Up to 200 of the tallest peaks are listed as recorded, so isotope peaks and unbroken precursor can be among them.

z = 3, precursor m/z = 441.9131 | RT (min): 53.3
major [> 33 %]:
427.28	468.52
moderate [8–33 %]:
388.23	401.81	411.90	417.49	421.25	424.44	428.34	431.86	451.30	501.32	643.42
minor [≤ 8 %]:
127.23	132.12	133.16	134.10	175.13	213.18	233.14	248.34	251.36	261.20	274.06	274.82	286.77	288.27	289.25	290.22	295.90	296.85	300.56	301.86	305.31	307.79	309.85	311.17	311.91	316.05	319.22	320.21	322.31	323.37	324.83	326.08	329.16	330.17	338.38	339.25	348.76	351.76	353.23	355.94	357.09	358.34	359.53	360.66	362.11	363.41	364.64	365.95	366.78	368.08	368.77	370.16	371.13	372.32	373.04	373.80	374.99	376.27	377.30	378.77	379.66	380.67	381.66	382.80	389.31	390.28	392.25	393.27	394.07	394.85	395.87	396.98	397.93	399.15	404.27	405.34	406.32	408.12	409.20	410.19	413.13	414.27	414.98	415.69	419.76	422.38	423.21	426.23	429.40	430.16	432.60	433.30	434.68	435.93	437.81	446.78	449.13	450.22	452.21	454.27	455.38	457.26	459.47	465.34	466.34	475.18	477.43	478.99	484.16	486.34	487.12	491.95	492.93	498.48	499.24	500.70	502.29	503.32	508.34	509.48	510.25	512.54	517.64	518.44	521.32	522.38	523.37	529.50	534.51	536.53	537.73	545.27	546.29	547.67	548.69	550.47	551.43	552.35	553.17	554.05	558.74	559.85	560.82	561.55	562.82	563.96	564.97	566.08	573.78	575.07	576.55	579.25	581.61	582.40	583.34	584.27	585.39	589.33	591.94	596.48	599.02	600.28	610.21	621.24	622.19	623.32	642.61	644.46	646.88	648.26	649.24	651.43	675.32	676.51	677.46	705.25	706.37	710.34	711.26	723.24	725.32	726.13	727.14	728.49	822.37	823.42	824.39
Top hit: (tmtpro)-DTPGFIVN(deam)R (prob. 35%); (tmtpro)-DTPGFIVNR isolated at M+1 (prob. 20%)
Measured neutral mass: 1322.717 Da
Assignments under the best match:
m/z 468.52: b6++
m/z 411.90: b5++
m/z 822.37: b5+
m/z 675.32: b4+
m/z 521.32: b2+
m/z 823.42: b5+ M+1
m/z 676.51: b4+ M+1

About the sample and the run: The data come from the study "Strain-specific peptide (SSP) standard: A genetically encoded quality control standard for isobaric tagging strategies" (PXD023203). Derived from Mus musculus. The proteins underwent trypsin digestion. MS instrument: Orbitrap Eclipse | fragmentation: CID. Low-resolution MS/MS; allow 0.5 m/z on fragment masses.